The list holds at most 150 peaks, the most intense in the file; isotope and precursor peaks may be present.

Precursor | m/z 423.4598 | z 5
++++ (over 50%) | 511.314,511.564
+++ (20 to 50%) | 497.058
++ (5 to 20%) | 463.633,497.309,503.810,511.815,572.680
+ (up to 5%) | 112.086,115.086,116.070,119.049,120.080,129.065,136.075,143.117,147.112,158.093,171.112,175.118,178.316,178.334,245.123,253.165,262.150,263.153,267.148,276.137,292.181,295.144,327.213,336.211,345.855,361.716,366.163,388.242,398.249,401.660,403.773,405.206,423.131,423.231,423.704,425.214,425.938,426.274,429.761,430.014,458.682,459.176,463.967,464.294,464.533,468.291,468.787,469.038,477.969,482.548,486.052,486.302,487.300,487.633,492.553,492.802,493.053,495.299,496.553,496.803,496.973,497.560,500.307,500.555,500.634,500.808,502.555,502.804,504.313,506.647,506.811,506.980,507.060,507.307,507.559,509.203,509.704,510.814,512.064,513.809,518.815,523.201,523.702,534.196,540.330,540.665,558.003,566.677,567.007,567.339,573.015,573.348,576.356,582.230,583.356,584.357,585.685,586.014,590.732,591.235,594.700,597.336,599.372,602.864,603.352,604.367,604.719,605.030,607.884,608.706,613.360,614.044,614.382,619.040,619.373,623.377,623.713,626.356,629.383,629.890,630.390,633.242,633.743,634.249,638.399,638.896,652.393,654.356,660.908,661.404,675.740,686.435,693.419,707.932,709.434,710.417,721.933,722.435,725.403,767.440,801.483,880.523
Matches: {"AGLRPTELLRPAVRPPTIR": 0.99}
Mods: none
Molecular formula: C94H165N31O24
Calculated monoisotopic mass: 2112.2644 Da
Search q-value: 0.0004
Peak identities:
112.086,Imm-R-NH3
129.065,b2
158.093,y1-NH3
175.118,y1
292.181,y5 2+
336.211,y9 3+
361.716,y6-NH3 2+
388.242,y10 3+
398.249,b4
425.938,y11 3+
426.274,y11 3+ isotope
463.633,y12 3+
463.967,y12 3+ isotope
468.291,y4-H2O
486.302,y4
495.299,b5
503.810,y9 2+
504.313,y9 2+ isotope
506.647,y13 3+
506.980,y13 3+ isotope
540.330,y14 3+
540.665,y14 3+ isotope
572.680,y15 3+
573.015,y15 3+ isotope
573.348,y15 3+ 2nd isotope
583.356,y5
584.357,y5 isotope
602.864,b11 2+
629.890,y11-NH3 2+
630.390,y11-NH3 2+ isotope
638.399,y11 2+
638.896,y11 2+ isotope
686.435,y12-NH3 2+
801.483,y14-NH3 2+

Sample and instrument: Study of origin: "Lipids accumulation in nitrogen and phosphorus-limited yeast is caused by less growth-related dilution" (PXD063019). Species in the dataset: Yarrowia lipolytica and Rhodotorula toruloides. Experimental condition: strain: IFO0880; material: cells; method: label-free data-dependent acquisition, Orbitrap Fusion Lumos. Proteins were cut into peptides with trypsin. Fragmentation = HCD.